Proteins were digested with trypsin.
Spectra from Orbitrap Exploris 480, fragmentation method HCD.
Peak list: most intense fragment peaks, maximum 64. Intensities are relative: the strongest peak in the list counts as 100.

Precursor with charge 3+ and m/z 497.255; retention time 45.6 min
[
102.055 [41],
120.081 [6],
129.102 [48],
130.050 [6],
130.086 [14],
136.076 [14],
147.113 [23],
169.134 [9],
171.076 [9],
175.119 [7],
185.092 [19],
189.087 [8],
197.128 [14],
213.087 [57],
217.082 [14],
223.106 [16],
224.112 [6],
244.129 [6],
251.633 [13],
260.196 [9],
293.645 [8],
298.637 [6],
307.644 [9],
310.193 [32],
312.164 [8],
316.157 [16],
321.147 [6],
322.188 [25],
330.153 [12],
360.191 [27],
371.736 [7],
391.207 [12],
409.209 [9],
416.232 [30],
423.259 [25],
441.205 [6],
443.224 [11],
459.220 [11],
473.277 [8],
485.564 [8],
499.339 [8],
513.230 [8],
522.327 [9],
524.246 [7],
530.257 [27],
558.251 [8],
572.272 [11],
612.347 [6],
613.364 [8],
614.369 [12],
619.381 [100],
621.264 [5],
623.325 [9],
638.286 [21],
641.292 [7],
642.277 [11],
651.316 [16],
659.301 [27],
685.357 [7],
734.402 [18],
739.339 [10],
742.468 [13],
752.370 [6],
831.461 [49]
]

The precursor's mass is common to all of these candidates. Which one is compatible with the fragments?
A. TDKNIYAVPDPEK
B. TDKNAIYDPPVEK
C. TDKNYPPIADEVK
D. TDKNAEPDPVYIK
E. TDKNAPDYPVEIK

Choice D, TDKNAEPDPVYIK. In terms of matched b and y ions, the counts are 3 for A, 4 for B, 3 for C, 14 for D and 5 for E.

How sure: very strong
Fragment annotation:
mz,ion
619.381,y5
213.087,internal-PD
831.461,y7
129.102,y1-H2O
102.055,E immonium
310.193,y5++
416.232,y7++
360.191,internal-PVY
530.257,b5
659.301,b6
423.259,y3
147.113,y1
185.092,internal-PD-CO
734.402,y6
197.128,internal-PV
217.082,b2
130.086,y1-NH3
136.076,Y immonium
330.153,b6++
459.220,b4
572.272,internal-PDPVY
443.224,internal-KNAE
642.277,b6-NH3
169.134,internal-PV-CO
260.196,y2
409.209,internal-PDPV
522.327,y4
513.230,b5-NH3
189.087,a2
473.277,internal-PVYI
685.357,internal-PDPVYI
641.292,b6-H2O
441.205,b4-H2O
244.129,internal-DK
321.147,b6-H2O++
Likely co-fragmented peptide: YRAPYTTNSDFR [z=3] - y1 175.119, y2 322.188, b3 391.207, y4 524.246, y5 638.286, y6 739.339, b6 752.370